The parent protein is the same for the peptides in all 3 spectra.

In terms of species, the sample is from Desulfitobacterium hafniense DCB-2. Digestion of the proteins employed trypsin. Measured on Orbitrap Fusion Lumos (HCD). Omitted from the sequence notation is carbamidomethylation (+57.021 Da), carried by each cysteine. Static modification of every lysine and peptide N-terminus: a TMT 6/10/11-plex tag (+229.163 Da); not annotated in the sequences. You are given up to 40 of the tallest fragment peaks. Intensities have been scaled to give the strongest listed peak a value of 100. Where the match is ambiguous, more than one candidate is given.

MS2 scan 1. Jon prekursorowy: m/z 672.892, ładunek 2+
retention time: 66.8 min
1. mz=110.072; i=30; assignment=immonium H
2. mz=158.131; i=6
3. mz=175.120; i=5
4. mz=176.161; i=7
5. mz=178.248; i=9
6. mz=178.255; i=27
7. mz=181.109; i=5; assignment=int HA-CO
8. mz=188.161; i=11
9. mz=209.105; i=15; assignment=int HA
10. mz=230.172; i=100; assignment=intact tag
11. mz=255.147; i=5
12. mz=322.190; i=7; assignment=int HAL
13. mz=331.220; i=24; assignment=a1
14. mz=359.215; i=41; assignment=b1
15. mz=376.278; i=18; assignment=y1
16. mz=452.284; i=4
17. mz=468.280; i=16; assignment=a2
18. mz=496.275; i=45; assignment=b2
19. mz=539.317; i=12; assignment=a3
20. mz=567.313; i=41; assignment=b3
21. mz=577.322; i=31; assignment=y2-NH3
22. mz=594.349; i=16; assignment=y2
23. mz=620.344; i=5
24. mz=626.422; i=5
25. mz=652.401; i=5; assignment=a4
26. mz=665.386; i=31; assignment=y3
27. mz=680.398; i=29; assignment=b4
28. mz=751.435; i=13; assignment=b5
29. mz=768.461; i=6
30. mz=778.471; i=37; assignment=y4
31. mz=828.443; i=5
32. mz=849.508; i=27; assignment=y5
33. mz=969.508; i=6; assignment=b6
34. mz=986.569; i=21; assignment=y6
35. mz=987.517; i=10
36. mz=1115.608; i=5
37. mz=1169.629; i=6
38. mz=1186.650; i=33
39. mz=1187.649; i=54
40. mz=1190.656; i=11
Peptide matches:
- EHALAW[+31.9898]K (0.90)

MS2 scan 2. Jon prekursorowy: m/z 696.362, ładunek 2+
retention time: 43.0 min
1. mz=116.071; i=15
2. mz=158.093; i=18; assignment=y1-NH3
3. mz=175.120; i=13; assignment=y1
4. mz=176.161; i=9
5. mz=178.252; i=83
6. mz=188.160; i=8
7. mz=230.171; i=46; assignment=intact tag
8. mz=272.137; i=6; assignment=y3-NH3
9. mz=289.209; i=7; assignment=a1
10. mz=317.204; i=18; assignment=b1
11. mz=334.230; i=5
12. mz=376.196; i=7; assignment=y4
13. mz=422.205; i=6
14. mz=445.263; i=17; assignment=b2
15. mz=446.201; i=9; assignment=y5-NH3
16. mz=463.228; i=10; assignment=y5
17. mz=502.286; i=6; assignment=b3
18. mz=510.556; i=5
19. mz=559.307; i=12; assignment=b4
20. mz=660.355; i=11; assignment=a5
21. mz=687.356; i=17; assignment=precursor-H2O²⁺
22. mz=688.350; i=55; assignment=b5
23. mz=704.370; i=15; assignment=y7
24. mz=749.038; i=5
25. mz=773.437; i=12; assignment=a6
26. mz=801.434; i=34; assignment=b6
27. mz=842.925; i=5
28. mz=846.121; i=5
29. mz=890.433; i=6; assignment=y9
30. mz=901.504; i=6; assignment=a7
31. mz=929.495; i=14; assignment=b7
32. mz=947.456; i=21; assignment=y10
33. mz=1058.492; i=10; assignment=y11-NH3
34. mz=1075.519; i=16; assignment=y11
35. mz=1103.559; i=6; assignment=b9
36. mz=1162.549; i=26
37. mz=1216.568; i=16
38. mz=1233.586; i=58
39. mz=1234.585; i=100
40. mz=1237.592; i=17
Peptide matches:
- SQGGELQSSGGR (0.99)

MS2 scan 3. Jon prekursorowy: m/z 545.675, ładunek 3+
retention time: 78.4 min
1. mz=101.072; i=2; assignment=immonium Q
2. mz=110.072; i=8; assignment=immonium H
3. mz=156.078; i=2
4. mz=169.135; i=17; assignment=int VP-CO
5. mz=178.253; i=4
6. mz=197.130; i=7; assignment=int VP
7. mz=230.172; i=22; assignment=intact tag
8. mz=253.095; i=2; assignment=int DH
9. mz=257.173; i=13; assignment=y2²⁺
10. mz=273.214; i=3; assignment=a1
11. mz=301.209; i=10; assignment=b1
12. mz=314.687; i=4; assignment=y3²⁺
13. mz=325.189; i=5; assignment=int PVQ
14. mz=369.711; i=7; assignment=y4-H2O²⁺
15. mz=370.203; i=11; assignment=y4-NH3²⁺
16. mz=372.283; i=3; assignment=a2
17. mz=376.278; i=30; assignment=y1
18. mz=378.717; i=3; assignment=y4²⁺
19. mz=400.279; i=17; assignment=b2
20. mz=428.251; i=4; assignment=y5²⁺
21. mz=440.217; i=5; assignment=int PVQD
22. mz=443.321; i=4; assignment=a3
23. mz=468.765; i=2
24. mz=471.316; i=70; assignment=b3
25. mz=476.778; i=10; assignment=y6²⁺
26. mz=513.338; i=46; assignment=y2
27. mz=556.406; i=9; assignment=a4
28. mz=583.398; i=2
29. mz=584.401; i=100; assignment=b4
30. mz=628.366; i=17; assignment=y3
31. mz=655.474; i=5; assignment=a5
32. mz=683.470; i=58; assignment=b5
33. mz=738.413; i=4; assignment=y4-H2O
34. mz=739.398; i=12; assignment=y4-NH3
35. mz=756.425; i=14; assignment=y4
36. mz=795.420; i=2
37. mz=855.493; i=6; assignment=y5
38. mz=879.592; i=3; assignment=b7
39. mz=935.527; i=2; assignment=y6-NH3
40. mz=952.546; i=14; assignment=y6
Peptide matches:
- AVALVPVQDHK (0.99)

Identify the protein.
Phosphoribosylamine--glycine ligase (purD, B8FP07).

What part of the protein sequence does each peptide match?
EHALAWK (14-20), AVALVPVQDHK (203-213), SQGGELQSSGGR (367-378).

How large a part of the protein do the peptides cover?
Coverage: 30 of 419 residues, 7%.